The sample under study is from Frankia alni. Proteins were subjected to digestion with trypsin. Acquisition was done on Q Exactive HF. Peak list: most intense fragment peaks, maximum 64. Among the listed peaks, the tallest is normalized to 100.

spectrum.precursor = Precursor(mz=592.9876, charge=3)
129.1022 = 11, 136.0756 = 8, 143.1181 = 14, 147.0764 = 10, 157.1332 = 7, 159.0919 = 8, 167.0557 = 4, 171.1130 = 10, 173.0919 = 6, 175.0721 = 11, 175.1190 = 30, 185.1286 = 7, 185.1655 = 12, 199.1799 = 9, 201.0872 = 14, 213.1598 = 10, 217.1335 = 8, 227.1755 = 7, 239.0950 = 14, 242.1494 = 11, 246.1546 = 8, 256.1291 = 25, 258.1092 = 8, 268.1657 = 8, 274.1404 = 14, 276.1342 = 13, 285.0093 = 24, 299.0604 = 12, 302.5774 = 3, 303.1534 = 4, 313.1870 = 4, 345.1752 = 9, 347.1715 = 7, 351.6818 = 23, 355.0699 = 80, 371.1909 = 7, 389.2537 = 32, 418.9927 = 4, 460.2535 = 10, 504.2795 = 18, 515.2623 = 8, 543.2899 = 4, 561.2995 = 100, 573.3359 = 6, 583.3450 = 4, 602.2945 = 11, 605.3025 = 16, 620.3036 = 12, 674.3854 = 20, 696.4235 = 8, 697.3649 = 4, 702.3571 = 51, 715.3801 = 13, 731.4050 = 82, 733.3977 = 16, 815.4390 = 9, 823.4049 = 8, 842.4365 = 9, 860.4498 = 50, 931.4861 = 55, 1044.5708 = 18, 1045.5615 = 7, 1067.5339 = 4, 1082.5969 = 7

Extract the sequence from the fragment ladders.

The uncharged mass of the precursor at m/z 592.9876 (3+) is 1775.941 Da.

y ions, from the C-terminus, starting at water plus a proton (19.018):
y1 175.1190: +156.1012 = R
y3 389.2537: +214.1347 = a gap (could be L/I + T, in either order)
y4 504.2795: +115.0258 = D
y5 561.2995: +57.0200 = G
y6 674.3854: +113.0859 = L/I
y7 731.4050: +57.0196 = G
y8 860.4498: +129.0448 = E
y9 931.4861: +71.0363 = A
y10 1044.5708: +113.0847 = L/I
MH+ minus the last y ion: 732.38 = unidentified residues

b ions, from the N-terminus, starting at a proton (1.007):
b2 175.0721: +174.0648 = maybe S + S
b3 274.1404: +99.0683 = V
b4 345.1752: +71.0348 = A
b? 620.3036: +275.1284 = a gap (could be F + Q, or K + M(+15.99), in either order)
b? 733.3977: +113.0941 = L/I

That gives [174.0648]VA[275.1284]LLAEGLGD[214.1347]R; these steps do not settle the rest. L stands for leucine or isoleucine, which have the same mass.

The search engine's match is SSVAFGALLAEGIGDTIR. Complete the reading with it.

SS accounts for the 174.0648 gap (calc. 174.064).
FGA accounts for the 275.1284 gap (calc. 275.127).
TI accounts for the 214.1347 gap (calc. 214.132).
Peptide mass: 1775.942 Da (calculated).

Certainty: firm
Peak identities: 143.1181 = internal VA-CO | 147.0764 = a2 | 157.1332 = internal AL-CO | 171.1130 = internal VA | 173.0919 = internal AE-CO | 175.0721 = b2 | 175.1190 = y1 | 185.1286 = internal AL | 199.1799 = internal LL-CO | 201.0872 = internal AE | 227.1755 = internal LL | 242.1494 = internal GAL | 256.1291 = b3-H2O | 258.1092 = internal AEG | 274.1404 = b3 | 276.1342 = internal AFG | 345.1752 = b4 | 347.1715 = internal AFGA | 371.1909 = internal LAEG | 389.2537 = y3 | 504.2795 = y4 | 543.2899 = y5-H2O | 561.2995 = y5 | 602.2945 = b7-H2O | 620.3036 = b7 | 674.3854 = y6 | 715.3801 = b8-H2O | 731.4050 = y7 | 733.3977 = b8 | 842.4365 = y8-H2O | 860.4498 = y8 | 931.4861 = y9 | 1044.5708 = y10